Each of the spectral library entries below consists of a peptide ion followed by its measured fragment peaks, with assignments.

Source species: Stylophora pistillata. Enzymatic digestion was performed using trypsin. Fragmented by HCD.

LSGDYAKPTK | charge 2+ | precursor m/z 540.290
120.08   8%
122.08   8%
124.04   3%
126.92   3%
129.07   3%
129.10   100% (y1-H2O)
130.09   17% (y1-NH3)
136.08   15% (Imm-Y)
141.10   3%
147.11   23% (y1)
155.12   6%
169.10   5%
173.13   20% (a2)
175.12   11%
183.11   3% (b2-H2O)
199.18   12%
200.14   9% (int(AK))
201.12   17% (b2)
219.12   3%
226.16   3% (int(KP))
240.14   10% (b3-H2O)
247.11   7%
249.16   3%
258.15   5% (b3)
294.18   11%
303.43   6%
336.12   3% (int(GDY))
345.21   14% (y3)
354.21   3% (y6²⁺)
373.17   2% (b4)
394.18   9%
407.16   6% (int(GDYA))
416.26   2%
418.18   7%
425.73   3%
440.23   10% (y8²⁺)
444.28   3%
473.31   7% (y4)
474.74   3% (y9-H2O²⁺)
476.29   29%
483.75   28% (y9²⁺)
494.19   6%
507.78   17%
508.26   6%
508.79   14%
513.35   2%
522.77   3%
530.76   7%
531.26   10%
544.35   8% (y5)
688.33   3%
707.42   11%
725.32   7%
782.51   15%
822.42   6%
836.35   3%
844.42   5%
853.37   5%
861.44   6% (y8-H2O)
879.46   32% (y8)
886.43   7%
950.43   3%
951.46   3%
966.49   34% (y9)
Est. probability: 99%

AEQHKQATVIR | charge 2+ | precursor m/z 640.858
120.08   60%
126.90   7%
126.92   7%
126.92   7%
129.10   100%
147.11   11%
165.10   32%
173.09   7% (a2)
175.12   33% (y1)
198.81   8%
201.09   20% (b2)
249.10   5%
259.11   9%
276.13   26%
287.04   6%
303.43   14%
438.21   18% (a4)
466.20   7% (b4)
476.79   36% (y8²⁺)
505.25   8%
531.81   28% (y9-H2O²⁺)
532.31   26% (y9-NH3²⁺)
540.81   9% (y9²⁺)
559.35   20% (y5)
576.76   7%
577.31   31%
578.63   8%
581.24   7%
584.25   9%
587.80   10%
588.30   18%
590.25   39%
594.29   23% (b5)
599.26   23%
608.83   6%
622.78   8%
623.26   6%
631.32   7%
631.84   23% (prec-H2O²⁺)
632.35   33% (prec-NH3²⁺)
634.64   10%
634.97   18%
687.42   49% (y6)
714.36   8%
746.87   26%
801.39   7%
815.51   59% (y7)
899.46   70%
952.56   24% (y8)
993.49   6% (b9)
Est. probability: 99%

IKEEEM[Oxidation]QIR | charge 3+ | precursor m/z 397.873
127.19   5%
129.10   100%
130.09   3%
136.08   8%
147.11   7%
156.08   3%
158.09   5% (y1-NH3)
173.13   3%
175.12   38% (y1)
185.16   8%
195.08   6%
213.09   3%
240.13   12%
241.08   8%
242.19   7% (b2)
249.16   6%
250.15   3%
258.15   5%
264.63   3%
268.13   3%
288.20   28% (y2)
297.16   5%
365.19   6%
370.87   7%
371.23   3% (b3)
376.54   7% (prec-CH4SO³⁺)
388.73   3%
416.26   36% (y3)
426.20   8%
434.71   15%
482.27   5% (b4-H2O)
489.76   5%
490.25   8%
490.74   3%
498.76   12%
499.25   14%
499.31   6%
507.77   44% (y8-CH4SO²⁺)
513.24   3%
516.23   5% (int(KEEE))
517.33   5%
522.24   8%
530.76   12% (y8-H2O²⁺)
531.25   18% (y8-NH3²⁺)
539.76   42% (y8²⁺)
563.30   10% (y4)
581.25   5%
599.27   7%
611.31   5% (b5-H2O)
628.34   8% (y5-CH4SO)
629.32   7% (b5)
640.38   3%
663.26   3%
680.39   6%
681.40   8%
692.34   6% (y5)
739.37   6%
757.38   15% (y6-CH4SO)
803.37   4% (y6-H2O)
821.38   9% (y6)
869.41   3%
886.43   18% (y7-CH4SO)
932.41   5% (y7-H2O)
950.43   9% (y7)
Est. probability: 99%

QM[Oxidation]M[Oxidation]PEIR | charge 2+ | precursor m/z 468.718
120.08   44%
126.92   8%
126.93   7%
129.07   8%
129.10   72%
130.09   6%
136.08   9%
143.12   9%
145.10   5%
167.08   7%
171.11   8%
175.12   39% (y1)
187.14   6%
195.08   28%
199.18   33%
219.15   36%
227.17   6%
233.17   11%
247.14   24%
255.11   6%
259.07   52% (b2-NH3)
262.15   6%
288.20   62% (y2)
299.17   11% (y5-CH4SO²⁺)
324.16   5%
331.17   10% (y5²⁺)
342.11   7%
345.20   9%
382.71   6%
395.71   29%
396.21   50%
406.11   19% (b3-NH3)
417.25   10% (y3)
418.74   8%
419.23   21%
427.71   95%
428.21   46%
459.71   47% (prec-H2O²⁺)
514.30   100% (y4)
563.30   7%
564.28   25%
567.23   6%
576.31   42%
597.33   27% (y5-CH4SO)
647.31   21%
661.33   35% (y5)
689.39   40%
709.34   30%
711.31   24%
808.40   8%
836.45   10%
837.46   7%
Est. probability: 99%

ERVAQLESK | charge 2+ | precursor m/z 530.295
122.08   5%
126.93   4%
129.10   80% (y1-H2O)
130.09   29% (y1-NH3)
147.11   45% (y1)
171.11   4% (int(VA))
175.12   12%
185.16   53%
197.45   5%
199.11   3%
204.13   9%
213.16   15%
216.13   21% (y2-H2O)
226.15   3%
234.14   92% (y2)
243.02   3%
248.16   9%
269.12   8% (b2-NH3)
284.03   5%
286.15   4% (b2)
292.66   9% (b5²⁺)
341.22   3%
342.00   4%
345.18   14% (y3-H2O)
361.18   10%
363.19   5% (y3)
401.20   10%
414.70   30%
424.22   3%
432.22   11%
456.26   5% (b4)
465.77   27% (y8²⁺)
476.27   4% (y4)
499.80   7%
508.31   4%
512.29   5%
512.77   4%
520.80   9%
521.29   51% (prec-H2O²⁺)
521.79   22% (prec-NH3²⁺)
558.25   3%
584.31   41% (b5)
617.30   21%
669.40   25% (a6)
688.35   10%
690.29   16%
697.40   49% (b6)
718.35   46%
774.43   9% (y7)
798.45   25% (a7)
801.38   15%
802.40   14%
808.43   4% (b7-H2O)
826.44   100% (b7)
828.39   8%
829.39   17%
846.41   48%
847.40   21%
855.46   4%
885.48   11% (a8)
895.46   9% (b8-H2O)
913.48   26% (b8)
931.48   9%
945.46   3%
Est. probability: 99%